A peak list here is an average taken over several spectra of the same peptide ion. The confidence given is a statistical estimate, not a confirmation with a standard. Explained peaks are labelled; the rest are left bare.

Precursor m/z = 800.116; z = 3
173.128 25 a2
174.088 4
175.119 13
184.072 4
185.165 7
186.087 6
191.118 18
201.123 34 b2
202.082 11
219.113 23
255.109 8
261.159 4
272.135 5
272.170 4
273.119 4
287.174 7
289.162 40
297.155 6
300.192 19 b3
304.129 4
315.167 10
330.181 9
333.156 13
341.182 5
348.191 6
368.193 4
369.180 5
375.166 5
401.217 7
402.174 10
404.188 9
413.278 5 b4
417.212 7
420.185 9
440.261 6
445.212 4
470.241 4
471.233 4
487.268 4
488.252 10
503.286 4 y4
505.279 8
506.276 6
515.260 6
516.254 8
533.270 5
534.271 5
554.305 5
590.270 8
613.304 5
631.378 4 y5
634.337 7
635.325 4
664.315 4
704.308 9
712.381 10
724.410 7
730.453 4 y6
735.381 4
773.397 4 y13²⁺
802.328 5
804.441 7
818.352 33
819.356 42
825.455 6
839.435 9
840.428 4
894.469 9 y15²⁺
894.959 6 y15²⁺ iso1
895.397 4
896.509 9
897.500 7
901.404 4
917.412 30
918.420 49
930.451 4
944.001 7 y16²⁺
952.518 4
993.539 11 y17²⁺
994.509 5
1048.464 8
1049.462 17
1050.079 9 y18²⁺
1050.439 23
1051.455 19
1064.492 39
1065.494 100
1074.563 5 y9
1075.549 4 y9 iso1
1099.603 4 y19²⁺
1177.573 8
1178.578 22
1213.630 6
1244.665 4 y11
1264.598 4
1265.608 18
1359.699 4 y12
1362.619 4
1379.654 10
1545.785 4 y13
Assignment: SLVIVVNKWDGLSQEVKEQVK, probable
Modified residues: none | Theoretical neutral mass: 2397.3268 Da | Cleavages seen: 12 of 20 | From protein: GTPase Der (der, P0A6P5) | Residues: 315-335 | Residues whose order the peaks leave open: S1-L2, N7-K8, G11-L12, S13-E15, E18-K21

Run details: The sample was obtained from Escherichia coli. The data were collected using HCD fragmentation.